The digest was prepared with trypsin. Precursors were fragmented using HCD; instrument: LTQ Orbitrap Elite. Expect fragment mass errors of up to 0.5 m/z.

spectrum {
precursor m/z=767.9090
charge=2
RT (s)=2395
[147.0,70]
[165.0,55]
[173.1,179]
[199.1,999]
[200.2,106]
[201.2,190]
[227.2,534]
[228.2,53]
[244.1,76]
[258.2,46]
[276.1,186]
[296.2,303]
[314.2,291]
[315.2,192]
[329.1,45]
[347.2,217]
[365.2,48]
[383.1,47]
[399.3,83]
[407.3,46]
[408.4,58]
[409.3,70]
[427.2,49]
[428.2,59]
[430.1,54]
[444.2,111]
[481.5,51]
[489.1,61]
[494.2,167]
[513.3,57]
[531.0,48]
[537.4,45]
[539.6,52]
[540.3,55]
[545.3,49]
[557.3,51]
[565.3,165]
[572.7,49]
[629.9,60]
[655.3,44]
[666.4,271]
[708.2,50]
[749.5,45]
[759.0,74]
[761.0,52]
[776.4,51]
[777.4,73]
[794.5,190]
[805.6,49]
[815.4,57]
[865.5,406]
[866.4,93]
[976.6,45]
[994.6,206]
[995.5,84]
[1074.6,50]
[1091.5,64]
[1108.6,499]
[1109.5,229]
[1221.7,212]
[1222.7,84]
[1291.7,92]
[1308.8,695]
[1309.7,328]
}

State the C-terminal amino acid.
Residue: lysine (K).

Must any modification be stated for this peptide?
No, none to report.

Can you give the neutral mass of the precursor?
The m/z less the proton mass (1.00728), all multiplied by 2, is 1533.803 Da.

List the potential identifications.
IISLNEAQTAFAEK - 99%

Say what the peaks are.
147.0 [y1] | 276.1 [y2] | 347.2 [y3] | 494.2 [y4] | 565.3 [y5] | 666.4 [y6] | 794.5 [y7] | 865.5 [y8] | 994.6 [y9] | 1108.6 [y10] | 1221.7 [y11] | 1308.8 [y12] | 227.2 [b2] | 314.2 [b3] | 427.2 [b4] | 258.2 [y2-H2O] | 329.1 [y3-H2O] | 776.4 [y7-H2O] | 777.4 [y7-NH3] | 976.6 [y9-H2O] | 1091.5 [y10-NH3] | 1291.7 [y12-NH3] | 296.2 [b3-H2O] | 409.3 [b4-H2O] | 199.1 [a2] | 399.3 [a4] | 513.3 [a5] | 759.0 [parent-H2O++] | 866.4 [y8 isotope] | 995.5 [y9 isotope] | 1109.5 [y10 isotope] | 1222.7 [y11 isotope] | 1309.7 [y12 isotope]

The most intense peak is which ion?
At m/z 199.1 the ion is a2, which denotes the first 2 residues (II), charge 1+, minus CO.

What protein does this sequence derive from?
Propeptide PepSY amd peptidase M4 (Ccel_1339, B8I195, Ruminiclostridium cellulolyticum), residues 195 to 208.